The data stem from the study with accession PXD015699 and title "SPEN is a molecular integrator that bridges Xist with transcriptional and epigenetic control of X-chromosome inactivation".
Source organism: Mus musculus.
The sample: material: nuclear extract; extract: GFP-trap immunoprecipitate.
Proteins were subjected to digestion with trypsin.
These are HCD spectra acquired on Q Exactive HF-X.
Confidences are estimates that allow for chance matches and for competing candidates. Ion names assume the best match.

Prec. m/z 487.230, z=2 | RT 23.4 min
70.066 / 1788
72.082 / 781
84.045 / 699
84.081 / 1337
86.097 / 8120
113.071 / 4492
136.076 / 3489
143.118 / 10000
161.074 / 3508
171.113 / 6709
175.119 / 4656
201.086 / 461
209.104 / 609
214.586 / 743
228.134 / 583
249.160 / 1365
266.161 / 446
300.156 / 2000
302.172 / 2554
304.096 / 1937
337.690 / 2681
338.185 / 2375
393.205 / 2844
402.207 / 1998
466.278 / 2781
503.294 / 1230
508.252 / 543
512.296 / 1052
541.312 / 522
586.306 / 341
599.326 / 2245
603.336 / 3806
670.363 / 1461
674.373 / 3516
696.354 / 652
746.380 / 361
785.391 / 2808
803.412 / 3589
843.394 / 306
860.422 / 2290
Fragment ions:
175.119: y1+ +R
512.296: y4+ +LSH
599.326: y5+ +S
670.363: y6+ +A
785.391: y7+ +D
304.096: b3+ +GMD
161.074: a2+
338.185: int. LSH
86.097: imm. L/I
Candidate: GMDASLSHR (prob. 0.99)
Modified residues: none | Molecular formula: C38H64N14O14S | Bond coverage: 5 of 8 | Taxon: Mus musculus | Order not fixed by the main ion series: G1-M2, L6-H8